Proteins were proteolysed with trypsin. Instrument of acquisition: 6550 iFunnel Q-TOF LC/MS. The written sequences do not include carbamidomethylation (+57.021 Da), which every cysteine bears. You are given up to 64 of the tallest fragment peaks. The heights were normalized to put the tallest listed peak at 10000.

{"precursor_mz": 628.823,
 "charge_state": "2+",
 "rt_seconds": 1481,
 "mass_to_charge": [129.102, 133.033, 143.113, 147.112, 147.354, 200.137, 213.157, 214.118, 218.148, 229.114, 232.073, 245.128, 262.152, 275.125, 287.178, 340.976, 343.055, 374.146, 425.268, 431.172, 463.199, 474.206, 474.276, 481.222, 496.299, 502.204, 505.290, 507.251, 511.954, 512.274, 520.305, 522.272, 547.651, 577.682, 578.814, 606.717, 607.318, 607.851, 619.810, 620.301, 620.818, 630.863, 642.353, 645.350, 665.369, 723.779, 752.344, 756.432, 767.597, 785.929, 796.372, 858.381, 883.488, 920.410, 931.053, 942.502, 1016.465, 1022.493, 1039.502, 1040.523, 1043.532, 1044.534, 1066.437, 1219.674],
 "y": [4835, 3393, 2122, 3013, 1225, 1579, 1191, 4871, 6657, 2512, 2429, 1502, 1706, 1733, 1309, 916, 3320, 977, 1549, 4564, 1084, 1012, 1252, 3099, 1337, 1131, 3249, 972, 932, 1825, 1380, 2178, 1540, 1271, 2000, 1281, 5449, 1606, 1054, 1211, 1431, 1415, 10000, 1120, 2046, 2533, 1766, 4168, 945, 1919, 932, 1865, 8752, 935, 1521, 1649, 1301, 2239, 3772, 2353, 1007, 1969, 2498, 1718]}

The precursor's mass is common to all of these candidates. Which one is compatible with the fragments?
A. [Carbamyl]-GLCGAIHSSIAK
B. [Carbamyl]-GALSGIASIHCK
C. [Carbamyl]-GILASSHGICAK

Answer: A ([Carbamyl]-GLCGAIHSSIAK).

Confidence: fairly high
Annotated peaks: 642.35: y6+ | 883.49: y9+ | 218.15: y2+ | 214.12: b2+ | 129.10: y1-H2O+ | 431.17: b4+ | 1039.50: b10+ | 505.29: y5+ | 147.11: y1+ | 522.27: y10++ | 578.81: y11++ | 752.34: b7+ | 200.14: y2-H2O+ | 620.30: precursor-NH3++ | 502.20: b5+ | 619.81: precursor-H2O++ | 474.21: a5+ | 1043.53: y10+ | 374.15: b3+